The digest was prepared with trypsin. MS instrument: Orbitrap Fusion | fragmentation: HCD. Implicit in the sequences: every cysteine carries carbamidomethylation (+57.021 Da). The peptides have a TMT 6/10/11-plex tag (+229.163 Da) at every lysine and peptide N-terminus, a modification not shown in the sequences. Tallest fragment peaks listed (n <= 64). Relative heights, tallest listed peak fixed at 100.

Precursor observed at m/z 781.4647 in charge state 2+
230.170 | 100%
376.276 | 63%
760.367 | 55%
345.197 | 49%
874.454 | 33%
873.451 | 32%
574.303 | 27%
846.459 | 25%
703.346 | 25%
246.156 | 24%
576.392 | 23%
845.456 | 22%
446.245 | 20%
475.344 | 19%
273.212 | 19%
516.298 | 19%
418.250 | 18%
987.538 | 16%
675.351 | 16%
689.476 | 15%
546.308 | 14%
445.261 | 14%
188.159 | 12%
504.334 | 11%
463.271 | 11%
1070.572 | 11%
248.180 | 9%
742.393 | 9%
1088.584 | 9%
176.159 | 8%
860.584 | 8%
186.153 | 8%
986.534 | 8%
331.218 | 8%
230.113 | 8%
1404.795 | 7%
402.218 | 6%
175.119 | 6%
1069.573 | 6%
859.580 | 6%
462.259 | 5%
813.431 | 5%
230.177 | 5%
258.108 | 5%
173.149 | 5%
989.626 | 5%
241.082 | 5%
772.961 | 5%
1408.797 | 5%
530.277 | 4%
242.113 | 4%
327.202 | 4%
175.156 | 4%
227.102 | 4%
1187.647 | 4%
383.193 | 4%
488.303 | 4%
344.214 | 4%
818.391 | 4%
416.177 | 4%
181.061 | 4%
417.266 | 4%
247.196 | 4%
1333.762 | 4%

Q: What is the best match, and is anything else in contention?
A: DTQEGIITVK (confidence 99%)

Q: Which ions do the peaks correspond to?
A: 230.113 [internal-TQ] | 230.170 [intact tag] | 258.108 [internal-QE] | 345.197 [b1] | 376.276 [y1] | 416.177 [internal-TQEG] | 418.250 [a2] | 446.245 [b2] | 475.344 [y2] | 546.308 [a3] | 574.303 [b3] | 576.392 [y3] | 675.351 [a4] | 689.476 [y4] | 703.346 [b4] | 760.367 [b5] | 845.456 [a6] | 859.580 [y6] | 873.451 [b6] | 874.454 [b6 isotope] | 986.534 [b7] | 1069.573 [b8-H2O]